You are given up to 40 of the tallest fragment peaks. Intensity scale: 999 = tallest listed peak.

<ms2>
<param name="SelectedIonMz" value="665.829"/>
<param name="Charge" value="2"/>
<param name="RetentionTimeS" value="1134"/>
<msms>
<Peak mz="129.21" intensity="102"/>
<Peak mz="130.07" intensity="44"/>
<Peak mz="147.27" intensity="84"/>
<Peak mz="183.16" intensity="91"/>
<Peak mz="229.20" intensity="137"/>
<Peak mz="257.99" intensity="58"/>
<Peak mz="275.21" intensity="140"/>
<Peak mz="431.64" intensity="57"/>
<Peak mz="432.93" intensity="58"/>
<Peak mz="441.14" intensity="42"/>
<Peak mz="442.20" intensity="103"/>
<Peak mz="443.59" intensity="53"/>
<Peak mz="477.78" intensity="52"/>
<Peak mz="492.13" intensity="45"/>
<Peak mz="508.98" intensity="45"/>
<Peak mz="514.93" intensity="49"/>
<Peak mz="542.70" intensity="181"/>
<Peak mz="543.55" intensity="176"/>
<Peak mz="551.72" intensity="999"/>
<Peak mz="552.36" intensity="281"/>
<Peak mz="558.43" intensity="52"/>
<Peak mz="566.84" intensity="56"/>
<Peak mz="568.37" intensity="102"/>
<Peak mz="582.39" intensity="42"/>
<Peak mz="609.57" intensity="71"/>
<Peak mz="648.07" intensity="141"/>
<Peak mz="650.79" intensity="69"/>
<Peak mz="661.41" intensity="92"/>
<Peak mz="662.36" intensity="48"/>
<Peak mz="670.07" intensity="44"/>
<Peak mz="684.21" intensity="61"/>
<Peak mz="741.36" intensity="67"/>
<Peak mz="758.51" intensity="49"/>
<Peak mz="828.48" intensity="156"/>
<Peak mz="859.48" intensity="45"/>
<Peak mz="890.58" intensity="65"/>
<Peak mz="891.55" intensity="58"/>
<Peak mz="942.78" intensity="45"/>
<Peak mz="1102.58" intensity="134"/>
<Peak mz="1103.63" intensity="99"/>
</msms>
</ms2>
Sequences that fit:
1) LDPDNDGTLDKK (firm)
Calculated monoisotopic mass: 1329.6412 Da | Intensity explained: 52% | Cleavages seen: 7 of 11 | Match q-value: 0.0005 | Order not shown by the fragments: P3-D4, N5-D6, G7-T8, L9-D10
Identified fragments: {"129.21": "y1-H2O", "147.27": "y1", "229.20": "b2", "275.21": "y2", "441.14": "b4", "551.72": "y10 2+", "609.57": "y11 2+", "661.41": "y6", "662.36": "y6 isotope", "758.51": "y7-H2O", "828.48": "b8", "890.58": "y8", "1102.58": "y10", "1103.63": "y10 isotope"}

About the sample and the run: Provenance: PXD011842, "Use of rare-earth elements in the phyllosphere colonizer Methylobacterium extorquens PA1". The sample was sourced from Methylorubrum extorquens PA1. Experimental condition: strain: PA1; material: bacterial cells; setting: in planta (Arabidopsis thaliana phyllosphere). The proteins had been digested by trypsin. The fragmentation method was HCD, and the measurements were made on Orbitrap Fusion. Expect fragment mass errors of up to 0.5 m/z.